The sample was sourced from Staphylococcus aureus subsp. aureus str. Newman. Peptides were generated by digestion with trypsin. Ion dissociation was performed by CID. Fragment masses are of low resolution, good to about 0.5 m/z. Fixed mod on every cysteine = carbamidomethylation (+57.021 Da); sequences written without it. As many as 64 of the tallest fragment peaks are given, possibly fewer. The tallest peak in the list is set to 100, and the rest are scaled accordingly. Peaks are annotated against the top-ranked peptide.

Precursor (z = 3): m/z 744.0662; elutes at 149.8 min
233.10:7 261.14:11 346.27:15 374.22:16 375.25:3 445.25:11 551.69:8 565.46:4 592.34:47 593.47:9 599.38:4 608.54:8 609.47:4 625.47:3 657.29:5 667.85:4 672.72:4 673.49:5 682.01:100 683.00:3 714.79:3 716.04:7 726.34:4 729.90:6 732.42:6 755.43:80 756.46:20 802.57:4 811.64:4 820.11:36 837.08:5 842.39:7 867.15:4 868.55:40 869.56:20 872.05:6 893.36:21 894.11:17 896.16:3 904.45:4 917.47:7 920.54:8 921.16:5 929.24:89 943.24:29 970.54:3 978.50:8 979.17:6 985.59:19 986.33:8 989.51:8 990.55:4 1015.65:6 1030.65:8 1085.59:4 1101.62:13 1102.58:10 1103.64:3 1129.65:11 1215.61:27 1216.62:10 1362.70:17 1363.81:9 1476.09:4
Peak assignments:
y4 445.25
y5 +F 592.34
y6 +Y 755.43
y7 +L 868.55
y8 +F 1015.65
y9 +N 1129.65
y9^2 565.46
y11^2 +LA 657.29
y12^2 +D 714.79
y16^2 929.24
y17^2 +L 985.59
b2 +FL 261.14
b3 +L 374.22
b7 802.57
b8 +D 917.47
b9 +L 1030.65
b10 +A 1101.62
b11 +N 1215.61
b11^2 608.54
b12 +F 1362.70
b12^2 682.01
b14^2 +LY 820.11
b15^2 +F 893.36
b16^2 +V 943.24
b17^2 +A 978.50
b11-H2O^2 599.38
a2 233.10
y3 or a3 346.27
b3 isotope 375.25
y5 isotope 593.47
y6 isotope 756.46
y7 isotope 869.56
b10 isotope 1102.58
b11 isotope 1216.62
b12 isotope 1363.81
ID: FLLPTTEDLANFLYFVAQK, 0.99
Mods: none
Cleavages seen: 13 of 18
Source protein: Bleomycin resistance protein (NWMN_2420, A0A0H3KF41)
Taxon: Staphylococcus aureus
Specificity: one end was not made by the enzyme
Order taken from the database: F1-L2, P4-E7, Q18-K19